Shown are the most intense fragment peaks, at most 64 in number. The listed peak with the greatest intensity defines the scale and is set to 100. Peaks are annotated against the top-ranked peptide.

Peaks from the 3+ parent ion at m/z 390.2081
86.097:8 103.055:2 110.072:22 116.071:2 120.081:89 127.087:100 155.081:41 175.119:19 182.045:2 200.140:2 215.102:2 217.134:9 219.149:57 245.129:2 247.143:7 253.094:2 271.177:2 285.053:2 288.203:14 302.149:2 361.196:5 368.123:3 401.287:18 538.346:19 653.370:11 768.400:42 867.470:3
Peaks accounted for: 175.119: y1 +R, 288.203: y2 +L, 401.287: y3 +L, 538.346: y4 +H, 653.370: y5 +D, 768.400: y6 +D, 867.470: y7 +V, 155.081: b2 +GP, 302.149: b3 +F, 271.177: y2-NH3, 127.087: a2, 215.102: int(VD), 217.134: int(PF-CO), 219.149: int(FV-CO), 245.129: int(PF), 247.143: int(FV), 253.094: int(DH), 368.123: int(DDH), 86.097: imm(L/I), 110.072: imm(H), 120.081: imm(F)
Putative peptide: GPFVDDHLLR
Conf.: confident
PTMs: none; Elemental formula: C53H81N15O15; Cleavages seen: 8 of 9; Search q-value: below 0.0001; Source protein: 30S ribosomal protein S19 (rpsS, A0ACD4B4A0); Position in protein: 8-17; Neutral mass: 1167.602 Da; Stretches of unproven order: G1-P2

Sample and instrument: Sample source (organism): Microbacterium sp. The protein sample was treated with trypsin for digestion. MS used: Q Exactive HF.